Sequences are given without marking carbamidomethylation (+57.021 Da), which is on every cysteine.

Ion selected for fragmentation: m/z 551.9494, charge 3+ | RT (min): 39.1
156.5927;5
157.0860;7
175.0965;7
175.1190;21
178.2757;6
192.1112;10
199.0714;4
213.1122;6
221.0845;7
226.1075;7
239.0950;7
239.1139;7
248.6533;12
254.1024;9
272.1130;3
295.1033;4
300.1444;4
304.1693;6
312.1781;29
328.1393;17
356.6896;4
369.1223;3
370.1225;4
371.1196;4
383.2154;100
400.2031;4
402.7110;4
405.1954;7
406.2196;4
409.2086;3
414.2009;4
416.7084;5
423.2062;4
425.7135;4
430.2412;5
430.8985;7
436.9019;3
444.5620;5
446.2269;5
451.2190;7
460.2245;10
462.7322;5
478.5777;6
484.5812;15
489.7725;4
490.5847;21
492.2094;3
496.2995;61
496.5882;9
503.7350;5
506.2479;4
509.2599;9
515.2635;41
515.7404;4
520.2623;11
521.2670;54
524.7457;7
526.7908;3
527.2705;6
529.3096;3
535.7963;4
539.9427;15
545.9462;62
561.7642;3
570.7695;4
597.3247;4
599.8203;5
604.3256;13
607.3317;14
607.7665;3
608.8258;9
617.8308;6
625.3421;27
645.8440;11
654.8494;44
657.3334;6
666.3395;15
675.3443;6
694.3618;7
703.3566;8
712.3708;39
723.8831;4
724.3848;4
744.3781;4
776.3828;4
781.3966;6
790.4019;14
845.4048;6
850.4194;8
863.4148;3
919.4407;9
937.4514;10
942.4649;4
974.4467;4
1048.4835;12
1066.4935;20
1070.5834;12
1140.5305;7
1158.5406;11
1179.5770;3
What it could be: unassigned
Neutral mass: 1652.826 Da

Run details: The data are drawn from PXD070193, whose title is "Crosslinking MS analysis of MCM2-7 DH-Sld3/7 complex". Origin (species): Saccharomyces cerevisiae. Cleavage enzyme: trypsin. Note that the instrument was Orbitrap Fusion Lumos.